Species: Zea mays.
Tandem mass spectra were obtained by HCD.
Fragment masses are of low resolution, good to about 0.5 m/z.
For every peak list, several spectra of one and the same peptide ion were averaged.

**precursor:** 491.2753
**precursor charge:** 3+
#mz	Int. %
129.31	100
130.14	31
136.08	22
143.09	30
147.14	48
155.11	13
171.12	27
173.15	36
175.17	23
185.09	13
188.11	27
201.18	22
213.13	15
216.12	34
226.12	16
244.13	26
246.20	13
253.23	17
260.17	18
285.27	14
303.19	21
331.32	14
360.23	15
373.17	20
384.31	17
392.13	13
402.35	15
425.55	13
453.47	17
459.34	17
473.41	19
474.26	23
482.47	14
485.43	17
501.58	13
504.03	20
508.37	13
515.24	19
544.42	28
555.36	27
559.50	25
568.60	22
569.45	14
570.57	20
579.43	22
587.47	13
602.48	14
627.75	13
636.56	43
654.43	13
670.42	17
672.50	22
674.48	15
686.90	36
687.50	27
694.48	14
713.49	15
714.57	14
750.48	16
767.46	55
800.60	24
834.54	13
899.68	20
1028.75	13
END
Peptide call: VTNEEVQKAAAALK
Confidence in the match: 0.99
Mods: none | Calculated monoisotopic mass: 1470.8042 Da | Matched intensity: 30% | Cleavages seen: 13 of 13 | Stretches of unproven order: none
Peaks accounted for:
147.14 y1
173.15 a2
201.18 b2
260.17 y2
331.32 y3
384.31 y4-H2O
402.35 y4
473.41 y5
485.43 parent-H2O+++
544.42 y6
579.43 y11++
636.56 y12++
654.43 b13-H2O++ or b6-H2O
672.50 y7
686.90 y13++
800.60 y8
899.68 y9
1028.75 y10